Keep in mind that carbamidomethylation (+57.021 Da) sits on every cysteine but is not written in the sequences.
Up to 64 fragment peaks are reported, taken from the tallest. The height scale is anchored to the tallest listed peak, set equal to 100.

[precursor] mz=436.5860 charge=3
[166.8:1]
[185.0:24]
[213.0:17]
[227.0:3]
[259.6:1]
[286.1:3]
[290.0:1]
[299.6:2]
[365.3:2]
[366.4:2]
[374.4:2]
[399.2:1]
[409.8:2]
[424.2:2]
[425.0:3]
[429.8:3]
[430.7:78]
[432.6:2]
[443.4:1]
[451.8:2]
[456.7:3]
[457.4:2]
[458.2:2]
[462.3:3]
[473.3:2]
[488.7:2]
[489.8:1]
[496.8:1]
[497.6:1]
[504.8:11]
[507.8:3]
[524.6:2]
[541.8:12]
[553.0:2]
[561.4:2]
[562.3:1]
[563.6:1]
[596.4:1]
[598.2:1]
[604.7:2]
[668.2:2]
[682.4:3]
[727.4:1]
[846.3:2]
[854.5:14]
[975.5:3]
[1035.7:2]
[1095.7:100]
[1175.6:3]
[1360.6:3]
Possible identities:
* VISPNHVVSLSR: almost certain
Intensity explained: 71%; Source protein: 4-hydroxybenzoyl-CoA reductase, beta subunit (hcrB, A0A975BX01); Taxon: Desulfonema magnum; Stretches of unproven order: V1-I2, N5-V8, S9-R12
Ion assignments:
- a2, 185.0
- b2, 213.0
- b7-18^2, 365.3
- precursor-18^3, 430.7
- y8^2, 456.7
- y4, 462.3
- y9^2, 504.8
- b8, 846.3
- y10, 1095.7

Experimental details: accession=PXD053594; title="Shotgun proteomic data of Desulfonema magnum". Biological source: Desulfonema magnum str. Montpellier. Sample conditions: material: cells; medium: phenylacetate; extract: whole-cell lysate, in-solution tryptic digest (shotgun). The digestion used trypsin. MS/MS acquired on Bruker Daltonics amaZon series. Fragment masses are of low resolution, good to about 0.5 m/z.